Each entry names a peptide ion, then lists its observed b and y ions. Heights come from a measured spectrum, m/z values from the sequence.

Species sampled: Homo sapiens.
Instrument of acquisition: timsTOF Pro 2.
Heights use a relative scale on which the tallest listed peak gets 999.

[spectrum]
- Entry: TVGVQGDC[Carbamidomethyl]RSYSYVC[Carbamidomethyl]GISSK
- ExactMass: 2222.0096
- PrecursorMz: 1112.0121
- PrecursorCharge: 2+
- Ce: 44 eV
                  MZ    RelativeIntensity           assignment
==============================================================
             434.261                  447                   y4
             491.282                  447                   y5
             657.320                  999                   b7
             913.445                  293                   y8
            1566.704                  412                  y13

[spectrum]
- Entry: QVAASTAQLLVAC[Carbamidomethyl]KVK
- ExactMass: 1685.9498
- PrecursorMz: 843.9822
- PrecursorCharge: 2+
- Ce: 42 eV
                  MZ    RelativeIntensity           assignment
==============================================================
             299.171                  447                   b3
             370.208                  159                   b4
             457.241                  476                   b5
             534.307                  394                   y4
             558.288                  253                   b6
             605.344                  999                   y5
             629.325                  529                   b7
             704.412                  511                   y6
             757.384                  376                   b8
             817.496                  447                   y7
             870.468                  288                   b9
             930.581                  135                   y8
             983.552                  194                  b10
            1058.639                  329                   y9
            1082.620                  288                  b11
            1129.676                  335                  y10
            1153.658                  141                  b12
            1230.724                  435                  y11
            1317.756                  570                  y12
            1388.793                  118                  y13
            1441.783                  364                  b14
            1459.830                  488                  y14
            1540.852                  317                  b15

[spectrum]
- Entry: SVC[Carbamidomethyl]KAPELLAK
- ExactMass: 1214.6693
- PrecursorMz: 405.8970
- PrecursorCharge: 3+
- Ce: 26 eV
                  MZ    RelativeIntensity           assignment
==============================================================
             218.150                  799                   y2
             331.234                  400                   y3
             335.710                  669               y6(2+)
             444.318                  999                   y4
             475.233                  569                   b4
             515.292                  999               y9(2+)
             546.270                  753                   b5
             573.361                  661                   y5
             670.413                  515                   y6
             741.451                  154                   y7
             772.366                  669                   b7
             869.545                  407                   y8

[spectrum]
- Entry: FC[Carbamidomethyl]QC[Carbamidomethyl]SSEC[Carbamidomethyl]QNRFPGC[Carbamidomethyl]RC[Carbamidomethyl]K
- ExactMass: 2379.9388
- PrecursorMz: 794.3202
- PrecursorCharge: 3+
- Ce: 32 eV
                  MZ    RelativeIntensity           assignment
==============================================================
             596.196                  523                   b4
             597.785                  544               y9(2+)
             683.228                  579                   b5
             741.829                  999              y11(2+)
             777.349                  799                   y6
             849.867                  523              y13(2+)
             893.383                   62              y14(2+)
             973.398                  172              y15(2+)
            1037.427                  551              y16(2+)
            1037.909                  482              b16(2+)

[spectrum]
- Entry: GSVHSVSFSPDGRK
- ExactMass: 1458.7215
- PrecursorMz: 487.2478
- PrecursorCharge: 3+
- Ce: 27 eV
                  MZ    RelativeIntensity           assignment
==============================================================
             286.661                  294               y5(2+)
             330.177                  983               y6(2+)
             360.235                  960                   y3
             401.198                  767               b8(2+)
             468.220                  798                   b5
             475.262                  999                   y4
             567.289                  813                   b6
             572.315                  859                   y5
             579.265                  891              b12(2+)
             654.321                  209                   b7
             659.347                  534                   y6
             801.389                  519                   b8
             888.421                  341                   b9
             893.448                  937                   y8

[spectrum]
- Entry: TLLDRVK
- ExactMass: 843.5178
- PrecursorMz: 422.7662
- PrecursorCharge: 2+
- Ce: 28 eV
                  MZ    RelativeIntensity           assignment
==============================================================
             246.181                  209                   y2
             402.282                  120                   y3
             443.250                  122                   b4
             517.309                  506                   y4
             599.351                  156                   b5
             630.393                  999                   y5
             698.420                  201                   b6
             743.477                  139                   y6

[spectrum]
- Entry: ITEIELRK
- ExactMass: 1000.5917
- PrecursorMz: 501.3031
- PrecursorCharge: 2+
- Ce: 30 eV
                  MZ    RelativeIntensity           assignment
==============================================================
             215.139                  296                   b2
             303.214                  359                   y2
             416.298                  987                   y3
             457.266                  446                   b4
             545.341                  770                   y4
             658.425                  604                   y5
             787.467                  616                   y6
             855.493                  332                   b7
             888.515                  999                   y7

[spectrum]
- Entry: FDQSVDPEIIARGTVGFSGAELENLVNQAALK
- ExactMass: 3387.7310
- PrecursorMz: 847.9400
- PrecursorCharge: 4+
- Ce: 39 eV
                  MZ    RelativeIntensity           assignment
==============================================================
             331.234                  555                   y3
             391.161                  410                   b3
             402.271                  470                   y4
             478.193                  999                   b4
             644.373                  598                   y6
             671.372                  700              y12(2+)
             692.289                  786                   b6
             743.441                  666                   y7
             843.428                  854              b16(2+)
             852.452                  401              y16(2+)
             856.525                  444                   y8
             916.963                  939              b17(2+)
             918.384                  546                   b8
             960.479                  478              b18(2+)
             970.568                  589                   y9
             981.021                  803              y19(2+)
            1089.029                  837              b21(2+)
            1099.611                  589                  y10
            1145.571                  581              b22(2+)
            1212.695                  495                  y11

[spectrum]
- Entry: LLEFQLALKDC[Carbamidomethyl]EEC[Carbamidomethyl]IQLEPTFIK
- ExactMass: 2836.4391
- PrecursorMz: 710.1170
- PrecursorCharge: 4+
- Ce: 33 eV
                  MZ    RelativeIntensity           assignment
==============================================================
             356.218                  238                   b3
             503.286                  488                   b4
             508.313                  464                   y4
             605.366                  375                   y5
             631.345                  315                   b5
             689.358                  999              y11(2+)
             730.876                  565              b12(2+)
             734.408                  648                   y6
             744.429                  446                   b6
             795.398                  708              b13(2+)
             815.466                  636                   b7
             847.492                  910                   y7
             875.413                  589              b14(2+)
             928.550                  428                   b8
             975.551                  696                   y8
            1248.666                  244                  y10
            1331.703                  482                  b11
            1589.788                  345                  b13

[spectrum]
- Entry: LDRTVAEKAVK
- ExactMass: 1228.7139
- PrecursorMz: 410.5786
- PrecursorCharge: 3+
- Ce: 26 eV
                  MZ    RelativeIntensity           assignment
==============================================================
             246.181                  925                   y2
             317.218                  993                   y3
             385.219                  999                   b3
             423.258                   55               y8(2+)
             445.313                  592                   y4
             486.267                  469                   b4
             492.777                  703               b9(2+)
             501.309                  888               y9(2+)
             558.822                  993              y10(2+)
             574.356                  419                   y5
             585.336                  888                   b5
             645.393                  938                   y6
             656.373                  759                   b6
             785.415                  561                   b7
             845.509                  407                   y8
             913.510                  512                   b8
             984.547                  475                   b9

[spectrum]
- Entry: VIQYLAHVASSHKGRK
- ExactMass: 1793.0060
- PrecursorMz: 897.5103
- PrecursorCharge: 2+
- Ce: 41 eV
                  MZ    RelativeIntensity           assignment
==============================================================
             504.282                  914                   b4
             688.403                  405                   b6
             799.453                  999                   y7
             870.490                  971                   y8
             969.559                  942                   y9
            1106.618                  170                  y10
            1177.655                  650                  y11

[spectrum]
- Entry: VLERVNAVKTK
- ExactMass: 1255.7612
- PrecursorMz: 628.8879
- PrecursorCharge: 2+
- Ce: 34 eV
                  MZ    RelativeIntensity           assignment
==============================================================
             248.160                  698                   y2
             376.255                  999                   y3
             475.324                  757                   y4
             660.404                  353                   y6
             711.415                  698                   b6
             759.472                  646                   y7
             881.520                  411                   b8
            1009.615                  176                   b9
            1044.616                  617                   y9
            1110.663                  992                  b10

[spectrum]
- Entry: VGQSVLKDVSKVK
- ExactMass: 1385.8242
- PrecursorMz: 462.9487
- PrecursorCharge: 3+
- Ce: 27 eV
                  MZ    RelativeIntensity           assignment
==============================================================
             372.188                  500                   b4
             461.308                  999                   y4
             551.845                  732              y10(2+)
             615.874                  697              y11(2+)
             644.385                  774              y12(2+)
             675.404                  535                   y6
             827.462                  471                   b8
             916.583                  598                   y8
            1102.683                  331                  y10
            1141.658                  295                  b11

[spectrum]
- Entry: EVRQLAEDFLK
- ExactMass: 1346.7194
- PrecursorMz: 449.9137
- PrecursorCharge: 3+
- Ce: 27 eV
                  MZ    RelativeIntensity           assignment
==============================================================
             385.219                  631                   b3
             513.278                  893                   b4
             522.292                  475                   y4
             560.311                  958               y9(2+)
             609.846                  934              y10(2+)
             626.362                  647                   b5
             651.335                  999                   y5
             697.399                  565                   b6
             722.372                  540                   y6